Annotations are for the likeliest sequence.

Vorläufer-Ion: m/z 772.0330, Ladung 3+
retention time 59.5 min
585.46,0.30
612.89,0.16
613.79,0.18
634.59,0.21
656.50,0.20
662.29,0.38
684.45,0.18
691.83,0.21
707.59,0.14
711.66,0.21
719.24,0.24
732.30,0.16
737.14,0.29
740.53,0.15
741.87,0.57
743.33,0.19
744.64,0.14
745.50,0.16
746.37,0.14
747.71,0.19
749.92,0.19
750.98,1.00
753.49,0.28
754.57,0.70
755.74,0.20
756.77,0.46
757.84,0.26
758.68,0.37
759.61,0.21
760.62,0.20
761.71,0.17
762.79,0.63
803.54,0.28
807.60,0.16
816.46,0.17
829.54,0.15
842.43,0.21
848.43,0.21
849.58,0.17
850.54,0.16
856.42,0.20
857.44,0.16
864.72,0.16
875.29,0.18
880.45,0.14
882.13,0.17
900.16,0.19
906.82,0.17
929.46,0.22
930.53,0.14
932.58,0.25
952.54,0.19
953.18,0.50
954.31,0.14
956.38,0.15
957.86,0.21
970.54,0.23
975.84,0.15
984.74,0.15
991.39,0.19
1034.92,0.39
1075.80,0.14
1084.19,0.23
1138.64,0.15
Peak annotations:
y5: 585.46
y6: 656.50
y7: 803.54
y8: 932.58
y11²⁺: 662.29
y14²⁺: 807.60
b10: 1138.64
b14²⁺: 829.54
b18²⁺: 1034.92
b19²⁺: 1084.19
Leading candidate: WKAANEAGYFNEEM[Oxidation]APIEVK selected as M+1
ID confidence: 60%
Runners-up: WKAANEAGYFN[Deamidated]EEM[Oxidation]APIEVK (prob. 20%)
Protein: 3-ketoacyl-CoA thiolase, mitochondrial (Acaa2, Q8BWT1)
Taxon: Mus musculus
Precursor neutral mass: 2313.077 Da (M+1 peak)

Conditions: organism=Mus musculus. The protease here was trypsin. Instrument and fragmentation method: LTQ Orbitrap Elite, CID. The fragment scans are low resolution (about ±0.5 m/z).